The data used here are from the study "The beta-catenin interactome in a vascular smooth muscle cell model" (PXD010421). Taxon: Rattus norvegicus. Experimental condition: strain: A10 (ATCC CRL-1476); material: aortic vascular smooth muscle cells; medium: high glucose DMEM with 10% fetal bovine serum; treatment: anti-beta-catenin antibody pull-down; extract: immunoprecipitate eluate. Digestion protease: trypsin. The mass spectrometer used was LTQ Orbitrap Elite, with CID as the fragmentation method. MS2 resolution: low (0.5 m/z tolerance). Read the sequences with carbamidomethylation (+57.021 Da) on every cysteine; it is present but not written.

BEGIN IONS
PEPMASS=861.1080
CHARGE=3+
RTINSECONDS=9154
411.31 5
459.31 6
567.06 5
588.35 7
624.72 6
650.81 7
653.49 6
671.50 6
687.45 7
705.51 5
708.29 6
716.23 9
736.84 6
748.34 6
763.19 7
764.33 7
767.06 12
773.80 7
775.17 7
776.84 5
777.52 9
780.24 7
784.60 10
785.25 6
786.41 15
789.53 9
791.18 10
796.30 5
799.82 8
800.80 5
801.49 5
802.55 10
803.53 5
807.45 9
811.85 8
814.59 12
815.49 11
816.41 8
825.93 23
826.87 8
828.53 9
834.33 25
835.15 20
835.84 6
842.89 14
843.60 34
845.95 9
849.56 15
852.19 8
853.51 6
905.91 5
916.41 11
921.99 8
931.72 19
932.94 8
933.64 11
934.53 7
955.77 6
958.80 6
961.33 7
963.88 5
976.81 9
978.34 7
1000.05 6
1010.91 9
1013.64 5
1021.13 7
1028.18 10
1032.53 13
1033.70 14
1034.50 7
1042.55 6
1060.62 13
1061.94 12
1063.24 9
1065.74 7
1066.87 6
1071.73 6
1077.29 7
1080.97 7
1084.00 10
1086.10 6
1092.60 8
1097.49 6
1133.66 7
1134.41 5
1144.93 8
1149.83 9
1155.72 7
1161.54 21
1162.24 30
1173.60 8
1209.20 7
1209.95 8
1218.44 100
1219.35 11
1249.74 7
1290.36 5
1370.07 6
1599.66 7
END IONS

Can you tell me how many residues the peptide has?
A total of 22 residues.

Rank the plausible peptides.
#1 SPLIFLYVVDTCLEEDDLQALK | 99%

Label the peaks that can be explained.
411.31 b4; 459.31 y4; 653.49 b6-H2O; 671.50 b6; 687.45 y6; 784.60 y7-H2O; 802.55 y7; 803.53 y7 M+1; 825.93 b14²⁺; 931.72 y8; 933.64 b8; 934.53 b8 M+1; 1032.53 b9; 1042.55 y9-H2O; 1060.62 y9; 1061.94 b18²⁺; 1086.10 y18²⁺; 1155.72 y10-H2O; 1161.54 b20²⁺; 1173.60 y10; 1218.44 b21²⁺